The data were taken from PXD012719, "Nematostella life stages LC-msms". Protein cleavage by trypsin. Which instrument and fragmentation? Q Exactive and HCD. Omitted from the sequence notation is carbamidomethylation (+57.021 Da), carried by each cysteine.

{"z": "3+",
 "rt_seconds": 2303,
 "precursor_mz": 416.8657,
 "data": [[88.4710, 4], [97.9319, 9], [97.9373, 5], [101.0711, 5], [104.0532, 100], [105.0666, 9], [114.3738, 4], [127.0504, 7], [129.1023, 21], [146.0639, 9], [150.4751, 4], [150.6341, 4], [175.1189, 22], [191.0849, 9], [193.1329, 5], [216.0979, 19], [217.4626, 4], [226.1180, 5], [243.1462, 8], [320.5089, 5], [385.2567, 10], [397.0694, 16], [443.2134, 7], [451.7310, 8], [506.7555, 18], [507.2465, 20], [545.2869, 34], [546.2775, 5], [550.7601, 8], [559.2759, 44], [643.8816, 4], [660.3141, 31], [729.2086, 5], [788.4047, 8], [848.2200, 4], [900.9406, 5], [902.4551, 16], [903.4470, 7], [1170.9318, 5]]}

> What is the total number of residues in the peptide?
A total of 10 residues.

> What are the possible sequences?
{"M[+15.9949]AQNKDCPIR": "99%"}

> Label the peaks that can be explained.
101.0711 = imm Q, 104.0532 = imm M, 175.1189 = y(1), 191.0849 = a(2), 193.1329 = y(3)++, 243.1462 = int. NK, 385.2567 = y(3), 443.2134 = y(7)-NH3++, 451.7310 = y(7)++, 506.7555 = y(8)-H2O++, 507.2465 = y(8)-NH3++, 545.2869 = y(4), 660.3141 = y(5), 788.4047 = y(6), 902.4551 = y(7)

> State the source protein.
Amidohydrolase 3 domain-containing protein (NEMVEDRAFT_v1g202708, A7RVE1), residues 253 to 262.

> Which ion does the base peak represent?
m/z 104.0532 = imm M; the immonium ion of methionine.

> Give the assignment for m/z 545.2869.
You are looking at y(4) at m/z 545.2869, which corresponds to the last 4 residues (CPIR), charge 1+.